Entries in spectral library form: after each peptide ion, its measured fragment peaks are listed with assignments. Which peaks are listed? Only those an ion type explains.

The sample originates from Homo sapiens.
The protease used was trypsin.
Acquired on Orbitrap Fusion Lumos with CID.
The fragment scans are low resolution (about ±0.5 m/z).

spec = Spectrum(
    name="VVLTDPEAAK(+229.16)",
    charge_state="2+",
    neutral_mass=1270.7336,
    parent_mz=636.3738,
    peak_list={199.14: (5, "b_2"), 312.19: (11, "b_3"), 372.70: (11, "y_5++"), 376.28: (33, "y_1"), 377.27: (7, "y_1 isotope"), 413.22: (11, "b_4"), 447.26: (16, "y_2"), 448.16: (4, "y_2 isotope"), 480.76: (5, "y_7++"), 510.30: (17, "b_5-H2O"), 511.16: (5, "b_5-H2O isotope"), 518.28: (49, "y_3"), 528.26: (56, "b_5"), 529.26: (16, "b_5 isotope"), 537.38: (48, "y_8++"), 627.22: (15, "precursor-H2O++"), 744.42: (100, "y_5"), 745.36: (23, "y_5 isotope"), 825.49: (13, "b_8"), 859.44: (16, "y_6"), 860.35: (6, "y_6 isotope"), 896.44: (10, "b_9"), 897.38: (5, "b_9 isotope"), 960.48: (18, "y_7"), 1073.56: (5, "y_8")}
)
Match probability: 99%

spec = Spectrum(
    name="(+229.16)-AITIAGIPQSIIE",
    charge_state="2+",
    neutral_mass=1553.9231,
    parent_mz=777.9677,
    peak_list={261.01: (3, "y_2"), 628.37: (9, "b_4"), 629.30: (1, "b_4 isotope"), 686.31: (75, "y_6"), 687.29: (11, "y_6 isotope"), 699.46: (6, "b_5"), 700.52: (2, "b_5 isotope"), 756.48: (3, "b_6"), 799.41: (3, "y_7"), 841.61: (2, "a_7"), 856.41: (4, "y_8"), 869.55: (100, "b_7"), 870.51: (19, "b_7 isotope"), 927.45: (10, "y_9"), 1294.76: (9, "b_11"), 1295.72: (2, "b_11 isotope")}
)
Match probability: 99%